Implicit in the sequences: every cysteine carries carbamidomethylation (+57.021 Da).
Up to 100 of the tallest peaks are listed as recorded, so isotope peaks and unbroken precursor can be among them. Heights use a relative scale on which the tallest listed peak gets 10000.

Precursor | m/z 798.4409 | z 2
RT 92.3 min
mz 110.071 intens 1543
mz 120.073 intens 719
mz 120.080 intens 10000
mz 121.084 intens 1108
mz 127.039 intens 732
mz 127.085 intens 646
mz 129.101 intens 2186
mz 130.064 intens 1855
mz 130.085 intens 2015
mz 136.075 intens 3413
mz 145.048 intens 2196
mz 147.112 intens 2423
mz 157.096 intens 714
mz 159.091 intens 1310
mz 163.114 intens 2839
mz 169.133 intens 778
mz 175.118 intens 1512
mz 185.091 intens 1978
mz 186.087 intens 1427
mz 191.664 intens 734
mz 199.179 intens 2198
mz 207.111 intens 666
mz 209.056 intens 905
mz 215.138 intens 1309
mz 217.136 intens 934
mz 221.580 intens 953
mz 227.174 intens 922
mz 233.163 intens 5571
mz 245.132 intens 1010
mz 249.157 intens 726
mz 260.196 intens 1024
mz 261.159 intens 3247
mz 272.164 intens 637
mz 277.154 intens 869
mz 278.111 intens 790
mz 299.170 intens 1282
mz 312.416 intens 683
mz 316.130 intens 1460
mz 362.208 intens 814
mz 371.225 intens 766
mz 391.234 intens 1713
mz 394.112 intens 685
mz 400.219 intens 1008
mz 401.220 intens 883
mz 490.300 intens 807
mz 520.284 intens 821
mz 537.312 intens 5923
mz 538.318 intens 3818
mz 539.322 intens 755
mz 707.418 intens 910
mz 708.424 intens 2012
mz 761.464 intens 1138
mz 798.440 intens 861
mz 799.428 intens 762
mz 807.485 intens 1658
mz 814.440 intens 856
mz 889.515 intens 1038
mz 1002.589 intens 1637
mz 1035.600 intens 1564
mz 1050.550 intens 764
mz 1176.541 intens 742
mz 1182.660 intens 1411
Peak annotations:
* 147.112 = y1
* 260.196 = y2
* 391.234 = y3
* 490.300 = y4
* 761.464 = y7
* 889.515 = y8
* 1002.589 = y9
* 261.159 = b2
* 362.208 = b3
* 129.101 = y1-H2O
* 130.085 = y1-NH3
* 233.163 = a2
* 299.170 = int(LQG)
* 371.225 = int(GTIV)
* 400.219 = int(LQGT)
* 120.080 = immonium F
* 121.084 = immonium F 13C
Proposed peptide: FLTTMLQGTIVMIK
Assignment confidence: very likely
Modified residues: none
Elemental formula: C73H126N16O19S2
Intensity explained: 38%
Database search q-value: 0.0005
Protein's organism: Nitrospira moscoviensis
Precursor neutral mass: 1594.867 Da
Order taken from the database: F1-L2, T4-M5, G8-I10

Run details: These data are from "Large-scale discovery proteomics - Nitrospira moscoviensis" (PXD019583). The biological material was derived from Nitrospira moscoviensis. Sample details: run type: fraction series; strain: M-1; genome: NZ_CP011801.1; material: cells; medium: NOB mineral salts medium with nitrite; setting: membrane bioreactor, steady state; extract: soluble protein fraction, high pH reversed-phase fractionated; fraction: high pH fraction 8. Peptides were generated by digestion with trypsin. The peptides were measured on Q Exactive.